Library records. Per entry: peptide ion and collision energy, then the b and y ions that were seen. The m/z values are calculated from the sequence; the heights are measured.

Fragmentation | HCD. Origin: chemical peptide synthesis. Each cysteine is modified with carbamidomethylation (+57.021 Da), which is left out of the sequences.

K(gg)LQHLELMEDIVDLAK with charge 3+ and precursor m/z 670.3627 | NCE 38
147.113 71 y1
218.150 77 y2
311.177 25 b4 2+
331.234 74 y3
356.229 28 b2
367.719 19 b5 2+
432.240 66 b6 2+
446.261 91 y4
451.745 7 y8 2+
484.288 28 b3
488.782 29 b7 2+
545.329 92 y5
621.347 74 b4
658.413 53 y6
676.337 17 b10 2+
734.431 34 b5
773.440 77 y7
863.473 100 b6
902.483 83 y8
976.557 65 b7
1033.523 38 y9
1107.598 12 b8
1146.608 17 y10
1351.667 13 b10

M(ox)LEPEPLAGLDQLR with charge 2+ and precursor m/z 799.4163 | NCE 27
175.119 2 y1
261.127 53 b2
390.169 67 b3
416.262 4 y3
491.788 12 y9 2+
531.289 3 y4
604.835 17 y11 2+
616.265 5 b5
644.373 1 y5
669.357 3 y12 2+
701.394 12 y6
772.431 10 y7
826.401 1 b7
885.515 2 y8
897.439 2 b8
982.568 33 y9
1111.611 2 y10
1208.663 100 y11
1337.706 9 y12

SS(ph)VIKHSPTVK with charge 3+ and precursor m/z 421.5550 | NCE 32
147.113 78 y1
222.644 29 y4 2+
246.181 36 y2
255.038 5 b2
266.160 17 y5 2+
334.690 32 y6 2+
347.229 21 y3
398.737 29 y7 2+
444.282 100 y4
455.279 32 y8 2+
504.814 10 y9 2+
531.314 76 y5
668.373 76 y6
796.468 24 y7
909.552 4 y8

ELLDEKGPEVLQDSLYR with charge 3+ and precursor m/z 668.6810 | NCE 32
175.119 11 y1
243.134 22 b2
338.182 8 y2
391.196 7 y6 2+
447.738 3 y7 2+
451.266 7 y3
538.298 44 y4
610.320 2 y10 2+
612.330 2 b11 2+
638.830 2 y11 2+
653.325 71 y5
702.878 20 y12 2+
767.399 23 y13 2+
781.384 100 y6
824.912 22 y14 2+
881.455 38 y15 2+
882.457 3 b8
894.468 46 y7
937.997 1 y16 2+
1011.499 8 b9
1110.568 7 b10
1122.579 3 y9
1219.632 18 y10
1276.653 35 y11

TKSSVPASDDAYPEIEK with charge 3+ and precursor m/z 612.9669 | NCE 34
147.113 10 y1
230.150 8 b2
276.155 8 y2
300.671 3 b6 2+
308.171 11 y5 2+
317.182 2 b3
389.239 14 y3
389.703 3 y6 2+
404.214 2 b4
494.733 1 b10 2+
503.282 22 b5
518.282 6 y4
600.335 1 b6
615.335 100 y5
667.809 4 y12 2+
671.372 6 b7
758.404 2 b8
778.398 26 y6
849.435 13 y7
964.462 8 y8
988.458 4 b10
1059.495 6 b11
1079.489 5 y9
1166.521 6 y10
1237.558 2 y11

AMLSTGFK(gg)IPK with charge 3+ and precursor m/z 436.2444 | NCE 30
147.113 16 y1
203.085 40 b2
244.166 100 y2
316.169 6 b3
357.250 20 y3
373.732 5 y5 2+
402.242 6 y6 2+
452.766 17 y7 2+
496.282 10 y8 2+
552.824 4 y9 2+
599.388 29 y4
746.456 18 y5
803.477 48 y6
904.525 26 y7
991.557 34 y8

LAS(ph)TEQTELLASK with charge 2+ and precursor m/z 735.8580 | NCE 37
147.113 56 y1
185.128 36 b2
234.145 100 y2
305.182 100 y3
352.127 14 b3
418.266 63 y4
531.350 43 y5
660.393 34 y6
761.440 77 y7
889.499 51 y8
1018.542 33 y9
1119.589 16 y10

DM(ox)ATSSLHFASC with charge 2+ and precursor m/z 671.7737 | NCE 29
179.048 54 y1
263.070 100 b2
266.081 54 y2
334.107 37 b3
337.118 4 y3
430.184 3 b8 2+
435.154 13 b4
484.186 7 y4
503.719 2 b9 2+
539.237 1 b10 2+
609.218 1 b6
621.245 24 y5
734.329 7 y6
821.361 14 y7
859.361 7 b8
908.393 37 y8
1006.430 6 b9
1009.441 38 y9
1077.467 14 b10
1080.478 51 y10
1164.499 6 b11

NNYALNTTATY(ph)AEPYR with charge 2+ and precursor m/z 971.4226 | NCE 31
175.119 19 y1
229.093 89 b2
392.156 100 b3
435.235 60 y3
463.194 46 b4
564.278 9 y4
576.278 16 b5
635.315 16 y5
878.344 21 y6
979.392 36 y7
1050.429 60 y8
1151.477 72 y9
1252.525 56 y10
1366.568 76 y11
1479.652 50 y12
1550.689 29 y13

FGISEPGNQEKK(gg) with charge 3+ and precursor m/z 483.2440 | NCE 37
205.097 75 b2
261.156 49 y1
318.181 11 b3
380.701 2 y5 2+
389.251 57 y2
405.213 10 b4
409.212 2 y6 2+
457.738 100 y7 2+
518.293 30 y3
534.256 13 b5
594.288 2 b11 2+
646.352 17 y4
688.330 2 b7
760.395 42 y5
817.416 50 y6
914.469 63 y7
1130.544 3 y9

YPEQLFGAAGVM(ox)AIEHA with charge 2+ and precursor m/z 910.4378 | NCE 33
227.114 100 y2
261.123 53 b2
356.156 63 y3
390.166 52 b3
469.241 31 y4
518.225 73 b4
540.278 29 y5
595.287 2 y12 2+
631.309 44 b5
687.313 26 y6
778.377 18 b6
786.381 8 y7
828.906 10 y16 2+
835.398 8 b7
843.403 35 y8
865.914 3 b16 2+
906.436 11 b8
914.440 37 y9
977.473 10 b9
985.477 18 y10
1034.494 13 b10
1042.499 74 y11
1133.563 15 b11
1189.567 68 y12
1280.598 3 b12
1302.651 26 y13
1351.635 5 b13
1430.710 5 y14
1559.752 6 y15
1593.762 5 b15

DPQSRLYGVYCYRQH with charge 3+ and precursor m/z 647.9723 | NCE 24
156.077 67 y1
463.701 100 y6 2+
508.762 67 b9 2+
603.300 67 y4
763.330 100 y5
801.386 33 y12 2+
865.415 33 y13 2+
893.920 100 b14 2+
917.448 33 b8
926.394 100 y6
1016.516 67 b9

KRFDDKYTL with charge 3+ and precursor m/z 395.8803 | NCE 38
132.102 60 y1
216.640 1 b3 2+
233.150 19 y2
274.153 7 b4 2+
285.203 7 b2
331.666 6 b5 2+
396.213 3 y3
432.272 7 b3
451.219 5 y7 2+
477.246 6 b7 2+
524.308 1 y4
547.299 30 b4
662.326 100 b5
790.421 13 b6

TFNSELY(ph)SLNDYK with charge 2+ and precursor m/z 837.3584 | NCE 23
147.113 18 y1
249.123 55 b2
310.176 26 y2
363.166 27 b3
425.203 8 y3
450.198 15 b4
539.246 24 y4
579.241 19 b5
652.330 7 y5
656.279 16 y10 2+
692.325 7 b6
713.300 66 y11 2+
739.362 46 y6
786.835 17 y12 2+
935.355 6 b7
982.392 89 y7
1095.476 100 y8
1224.518 31 y9
1311.550 63 y10
1425.593 63 y11